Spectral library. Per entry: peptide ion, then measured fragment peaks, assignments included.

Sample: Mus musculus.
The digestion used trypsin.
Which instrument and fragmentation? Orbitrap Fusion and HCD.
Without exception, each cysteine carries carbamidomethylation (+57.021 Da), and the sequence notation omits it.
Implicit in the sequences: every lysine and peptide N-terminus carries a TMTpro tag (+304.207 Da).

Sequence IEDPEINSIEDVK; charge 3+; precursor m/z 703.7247
102.055	21 immonium E
155.081	23
159.092	24
172.953	24
173.128	80 SI-CO internal
173.499	437
175.119	21
184.072	56 NS-H2O internal
199.108	65 PE-CO internal
201.124	49 SI internal
202.082	85 NS internal
227.103	91 PE internal
228.134	65 IN internal
230.170	49
243.134	34 EI internal
256.144	27
269.161	27
270.146	42
280.129	27
284.140	44
297.156	118 INS-H2O internal
302.341	23
305.215	103 intact tag
315.166	30 INS internal
331.712	24
341.163	41
380.214	117
390.304	35 a1
418.300	156 b1
444.738	26
451.321	632 y1
476.683	28
476.788	29
501.279	31
513.639	28
547.342	150 b2
550.390	231 y2
552.368	65
592.810	51
593.310	71
601.818	40
635.846	34
657.720	27
661.367	40
662.370	913 b3
665.416	266 y3
680.430	29
753.106	26
759.421	55 b4
776.449	89 y4-H2O
794.459	400 y4
860.469	76 a5
887.461	38
888.316	28
888.465	999 b5
907.543	53 y5
1001.549	179 b6
1019.060	27
1108.623	31 y7
1115.597	61 b7
1184.619	104 b8-H2O
1440.801	28
1923.667	28
1937.409	28
P(correct): 99%

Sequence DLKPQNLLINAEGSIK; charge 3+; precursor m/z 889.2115
110.072	100
120.081	166
136.076	181
149.518	114
149.538	140
149.544	278
149.552	332
149.558	670
149.566	999
149.573	359
149.580	441
149.587	192
149.593	157
149.600	172
149.606	126
149.613	121
149.619	101
149.625	111
173.499	387
181.098	144
211.144	148
226.120	220
227.103	186
230.171	121
268.165	102
305.215	268 intact tag
312.192	139
341.127	107
388.290	296
392.301	115
406.264	297
420.246	197 b1
443.220	104
451.323	709 y1
483.320	249 b3^2
538.354	213
548.376	115
564.407	175 y2
574.352	214
595.875	147 b5^2
652.395	108
652.899	481 b6^2
677.419	315
687.439	453
694.444	277
695.445	325
708.461	310 y4
709.439	678 b7^2
765.484	156
765.982	575 b8^2
775.637	125
775.713	121
804.500	122
822.527	154 b9^2
879.546	265 b10^2
912.560	161
913.549	143
1022.582	323 y7
1211.723	134
1253.251	136
1300.252	183
1583.172	151
1958.127	129
1962.498	131
P(correct): 99%

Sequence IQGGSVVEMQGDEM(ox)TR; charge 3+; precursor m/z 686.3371
101.071	111 immonium Q
102.055	85 immonium E
104.053	136 immonium M
136.023	85
136.076	154
149.729	83
157.516	90
170.322	99
173.494	834
173.504	999
175.119	270 y1
178.065	142
181.739	90
185.886	99
187.264	100
229.119	142
230.170	278
232.141	963
305.216	315 intact tag
404.785	176
418.301	265 b1
420.242	143
451.322	319
462.295	324
476.370	119
476.801	145
476.848	150
476.888	161
546.355	225 b2
555.330	223
566.348	330
592.339	121
611.870	224
647.388	212
660.296	324 y6-CH4SO
660.405	241 b4
676.908	156
681.901	175
690.910	141
695.392	276
724.294	191 y6
729.424	544 b5-H2O
747.435	574 b5
788.348	188
828.492	159 b6-H2O
834.402	203
846.502	478 b6
912.476	132
912.992	322
919.395	282 y8-CH4SO
945.571	168 b7
947.496	317
948.001	748
951.006	477
1004.501	245
1048.438	285 y9-CH4SO
1048.603	164
1074.609	217 b8
1112.438	142 y9
1133.542	459
1319.602	146
1735.845	141
1745.869	168
1818.770	147
P(correct): 95%